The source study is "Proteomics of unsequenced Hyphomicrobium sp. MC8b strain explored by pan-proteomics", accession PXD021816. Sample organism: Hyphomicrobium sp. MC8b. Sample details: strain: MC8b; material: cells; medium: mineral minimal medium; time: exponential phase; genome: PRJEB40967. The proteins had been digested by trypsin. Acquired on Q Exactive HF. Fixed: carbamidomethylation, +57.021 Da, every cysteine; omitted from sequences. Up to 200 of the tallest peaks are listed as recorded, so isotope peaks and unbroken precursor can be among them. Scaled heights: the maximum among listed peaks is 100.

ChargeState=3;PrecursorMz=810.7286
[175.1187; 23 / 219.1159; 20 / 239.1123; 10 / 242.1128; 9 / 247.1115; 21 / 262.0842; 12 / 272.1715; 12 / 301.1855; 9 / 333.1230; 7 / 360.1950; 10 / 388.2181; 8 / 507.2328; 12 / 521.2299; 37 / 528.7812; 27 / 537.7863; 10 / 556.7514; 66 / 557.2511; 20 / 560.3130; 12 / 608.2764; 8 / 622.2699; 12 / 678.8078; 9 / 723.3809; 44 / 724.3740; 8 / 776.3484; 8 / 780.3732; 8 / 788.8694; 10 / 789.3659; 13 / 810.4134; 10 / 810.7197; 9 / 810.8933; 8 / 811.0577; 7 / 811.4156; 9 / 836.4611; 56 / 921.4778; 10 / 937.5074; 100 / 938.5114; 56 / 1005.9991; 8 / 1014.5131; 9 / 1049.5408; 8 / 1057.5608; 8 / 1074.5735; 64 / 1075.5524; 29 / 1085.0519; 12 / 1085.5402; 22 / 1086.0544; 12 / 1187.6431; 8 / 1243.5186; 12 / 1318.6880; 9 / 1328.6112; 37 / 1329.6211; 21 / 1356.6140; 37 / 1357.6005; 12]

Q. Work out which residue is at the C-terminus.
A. Arginine, i.e. R.

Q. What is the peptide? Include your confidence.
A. TCAAADRTGHAMLHTLYGQSLR, 99%

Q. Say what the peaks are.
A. 175.1187 y1; 560.3130 y5; 723.3809 y6; 836.4611 y7; 937.5074 y8; 1074.5735 y9; 537.7863 y9 2+; 1187.6431 y10; 1318.6880 y11; 1049.5408 y19 2+; 1085.0519 y20 2+; 262.0842 b2; 333.1230 b3; 521.2299 b10 2+; 556.7514 b11 2+; 1243.5186 b12; 622.2699 b12 2+; 1356.6140 b13; 678.8078 b13 2+; 528.7812 y9-H2O 2+; 788.8694 b15-H2O 2+; 1328.6112 a13; 239.1123 int. HT; 557.2511 b11 2+ 13C; 789.3659 b15-H2O 2+ 13C; 938.5114 y8 13C; 1329.6211 a13 13C